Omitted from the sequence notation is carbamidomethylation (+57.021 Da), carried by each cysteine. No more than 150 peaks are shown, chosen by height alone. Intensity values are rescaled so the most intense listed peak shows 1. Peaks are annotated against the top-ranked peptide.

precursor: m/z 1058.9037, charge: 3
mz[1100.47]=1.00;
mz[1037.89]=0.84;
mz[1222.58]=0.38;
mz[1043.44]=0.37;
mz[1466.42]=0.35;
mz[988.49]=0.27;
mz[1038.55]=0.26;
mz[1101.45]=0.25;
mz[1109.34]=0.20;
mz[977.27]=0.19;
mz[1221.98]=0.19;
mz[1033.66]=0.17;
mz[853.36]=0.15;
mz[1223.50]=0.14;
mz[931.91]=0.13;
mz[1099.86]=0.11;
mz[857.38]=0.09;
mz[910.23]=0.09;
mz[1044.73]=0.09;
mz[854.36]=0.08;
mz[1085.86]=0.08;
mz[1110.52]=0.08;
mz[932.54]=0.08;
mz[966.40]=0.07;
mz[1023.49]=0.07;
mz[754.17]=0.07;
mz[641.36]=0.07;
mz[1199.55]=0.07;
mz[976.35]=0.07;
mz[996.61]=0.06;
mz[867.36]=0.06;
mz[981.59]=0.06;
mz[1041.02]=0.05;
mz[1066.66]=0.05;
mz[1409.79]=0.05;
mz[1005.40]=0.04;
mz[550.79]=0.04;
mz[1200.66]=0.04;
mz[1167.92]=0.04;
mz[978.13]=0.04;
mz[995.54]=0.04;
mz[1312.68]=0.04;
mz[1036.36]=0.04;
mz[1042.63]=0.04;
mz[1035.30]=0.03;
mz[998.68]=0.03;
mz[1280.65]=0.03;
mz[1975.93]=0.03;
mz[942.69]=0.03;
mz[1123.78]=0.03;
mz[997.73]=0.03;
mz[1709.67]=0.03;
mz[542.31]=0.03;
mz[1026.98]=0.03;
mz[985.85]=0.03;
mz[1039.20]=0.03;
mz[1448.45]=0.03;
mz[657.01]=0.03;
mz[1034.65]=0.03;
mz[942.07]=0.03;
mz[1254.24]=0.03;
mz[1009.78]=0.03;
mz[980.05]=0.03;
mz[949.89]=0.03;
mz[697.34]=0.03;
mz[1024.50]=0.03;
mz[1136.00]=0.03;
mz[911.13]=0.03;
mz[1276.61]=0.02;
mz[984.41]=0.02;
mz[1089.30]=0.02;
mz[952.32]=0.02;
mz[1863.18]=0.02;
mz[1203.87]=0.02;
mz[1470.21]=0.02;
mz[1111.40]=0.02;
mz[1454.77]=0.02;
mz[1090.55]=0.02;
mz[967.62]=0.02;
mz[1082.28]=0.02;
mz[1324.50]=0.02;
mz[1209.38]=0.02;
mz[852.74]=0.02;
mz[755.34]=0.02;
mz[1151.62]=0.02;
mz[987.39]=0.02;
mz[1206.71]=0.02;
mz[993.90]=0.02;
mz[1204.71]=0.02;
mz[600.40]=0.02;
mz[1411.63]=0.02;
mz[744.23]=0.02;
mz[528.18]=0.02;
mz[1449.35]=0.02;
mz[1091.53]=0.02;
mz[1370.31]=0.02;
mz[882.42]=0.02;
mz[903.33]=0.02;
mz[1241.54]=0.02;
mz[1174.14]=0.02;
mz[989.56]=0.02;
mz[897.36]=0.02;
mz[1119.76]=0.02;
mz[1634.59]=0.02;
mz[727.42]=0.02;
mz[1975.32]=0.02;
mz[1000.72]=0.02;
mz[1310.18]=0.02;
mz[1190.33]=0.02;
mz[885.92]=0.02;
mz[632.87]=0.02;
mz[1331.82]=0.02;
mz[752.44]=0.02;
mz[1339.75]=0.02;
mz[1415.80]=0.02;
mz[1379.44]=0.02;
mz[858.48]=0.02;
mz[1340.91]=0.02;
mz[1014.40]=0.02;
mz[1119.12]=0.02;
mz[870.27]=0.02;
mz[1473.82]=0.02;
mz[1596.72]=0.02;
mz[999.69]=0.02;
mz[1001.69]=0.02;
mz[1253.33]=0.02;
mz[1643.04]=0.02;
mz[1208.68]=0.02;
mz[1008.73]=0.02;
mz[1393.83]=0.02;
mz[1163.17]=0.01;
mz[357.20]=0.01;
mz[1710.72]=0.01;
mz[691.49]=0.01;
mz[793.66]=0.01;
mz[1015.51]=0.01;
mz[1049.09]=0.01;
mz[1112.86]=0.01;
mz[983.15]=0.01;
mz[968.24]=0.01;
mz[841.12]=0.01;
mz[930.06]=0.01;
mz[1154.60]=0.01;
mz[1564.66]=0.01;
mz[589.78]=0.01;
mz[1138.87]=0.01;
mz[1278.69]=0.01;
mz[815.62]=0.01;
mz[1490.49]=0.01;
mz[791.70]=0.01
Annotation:
1043.44: y9
1100.47: y10 +G
550.79: y10²⁺
1199.55: y11 +V
1312.68: y12 +I
977.27: y17²⁺
1033.66: y18²⁺ +L
867.36: b9
996.61: b10 +E
1109.34: b11 +L
1222.58: b12 +L
931.91: b17²⁺
1975.93: b18 +I
988.49: b18²⁺
1037.89: b19²⁺ +V
1066.66: b20²⁺ +G
1409.79: b26²⁺
1466.42: b27²⁺ +L
997.73: b10 isotope
1101.45: y10 isotope
1110.52: b11 isotope
1200.66: y11 isotope
1223.50: b12 isotope
Plausible peptides:
1. VAVLQGDLAELLPEWEVIVGPNEAM(+15.99)QLPK: 90%
Elemental formula: C144H232N34O44S
Calculated monoisotopic mass: 3173.6682 Da
Mass error: +6.6 ppm
Explained intensity: 55%
Bonds covered: 10 of 28
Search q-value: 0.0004
Measured neutral mass: 3173.689 Da
Residues whose order the peaks leave open: V1-A9, P13-V17, P21-Q26, P28-K29

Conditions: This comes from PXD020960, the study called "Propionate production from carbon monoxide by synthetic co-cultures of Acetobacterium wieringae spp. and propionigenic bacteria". Species listed for the study: Acetobacterium wieringae and Anaerotignum neopropionicum DSM 3847. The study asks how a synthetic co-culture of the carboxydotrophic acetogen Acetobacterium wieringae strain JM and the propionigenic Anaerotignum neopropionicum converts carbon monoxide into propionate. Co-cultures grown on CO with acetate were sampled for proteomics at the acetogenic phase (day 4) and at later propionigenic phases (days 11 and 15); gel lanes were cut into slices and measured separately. The proteins underwent trypsin digestion. Peptides were fragmented with CID and the spectra were recorded on LTQ Orbitrap. Expect fragment mass errors of up to 0.5 m/z.